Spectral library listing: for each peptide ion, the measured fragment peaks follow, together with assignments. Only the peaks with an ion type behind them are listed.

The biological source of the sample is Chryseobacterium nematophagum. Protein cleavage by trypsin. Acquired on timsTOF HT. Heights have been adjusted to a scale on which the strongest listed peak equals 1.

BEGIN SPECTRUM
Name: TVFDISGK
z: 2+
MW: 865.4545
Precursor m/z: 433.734
* mz 263.1027 intens 0.01 internal FD
* mz 273.1559 intens 0.02 y3-H2O
* mz 291.1669 intens 0.08 y3
* mz 404.2503 intens 0.10 y4
* mz 424.7324 intens 0.01 prec-H2O^2+
* mz 445.2054 intens 0.01 b4-H2O
* mz 463.2176 intens 0.02 b4
* mz 519.2767 intens 0.24 y5
* mz 648.3287 intens 0.02 y6-H2O
* mz 666.3477 intens 1.00 y6
* mz 765.4114 intens 0.02 y7
END SPECTRUM
Est. probability: 0.99

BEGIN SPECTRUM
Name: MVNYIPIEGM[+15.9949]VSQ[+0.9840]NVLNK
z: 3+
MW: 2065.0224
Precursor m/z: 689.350
* mz 261.1548 intens 0.11 y2
* mz 340.1885 intens 0.12 internal PIE
* mz 345.1606 intens 0.15 b3
* mz 374.2409 intens 0.14 y3
* mz 377.1838 intens 0.15 internal VNY
* mz 391.1994 intens 0.16 internal NYI
* mz 397.2075 intens 0.13 internal PIEG
* mz 430.1936 intens 0.09 internal VSQ[+0.9840]N
* mz 480.2287 intens 0.30 a4
* mz 490.2709 intens 0.11 internal VNYI
* mz 508.2236 intens 0.49 b4
* mz 587.3541 intens 0.17 y5
* mz 621.3048 intens 0.41 b5
* mz 643.3104 intens 0.07 internal PIEGM[+15.9949]V
* mz 716.3964 intens 0.22 y6
* mz 718.3587 intens 0.17 b6
* mz 803.4273 intens 1.00 y7
* mz 831.4440 intens 0.09 b7
* mz 902.4965 intens 0.30 y8
* mz 1017.5067 intens 0.09 b9
* mz 1049.5277 intens 0.12 y9
* mz 1106.5453 intens 0.18 y10
* mz 1218.5732 intens 0.07 y11-NH3
* mz 1235.5977 intens 0.24 y11
* mz 1381.7366 intens 0.34 y13-CH4SO
* mz 1427.7307 intens 0.20 y13-H2O
* mz 1445.7343 intens 0.96 y13
END SPECTRUM
Est. probability: 0.98

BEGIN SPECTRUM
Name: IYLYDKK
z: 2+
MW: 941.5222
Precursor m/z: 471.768
* mz 244.1293 intens 0.04 internal DK
* mz 249.1620 intens 0.09 a2
* mz 275.2052 intens 0.07 y2
* mz 277.1540 intens 0.10 b2
* mz 279.0966 intens 0.01 internal YD
* mz 372.2226 intens 0.02 b3-H2O
* mz 390.2326 intens 0.07 y3
* mz 390.2372 intens 0.07 b3
* mz 392.1767 intens 0.02 internal LYD
* mz 407.1922 intens 0.02 internal YDK
* mz 520.2772 intens 0.06 internal LYDK
* mz 535.2912 intens 0.05 b4-H2O
* mz 553.2997 intens 0.29 b4
* mz 555.2429 intens 0.06 internal YLYD
* mz 666.3826 intens 1.00 y5
* mz 811.4303 intens 0.02 y6-H2O
* mz 829.4460 intens 0.81 y6
END SPECTRUM
Est. probability: 0.98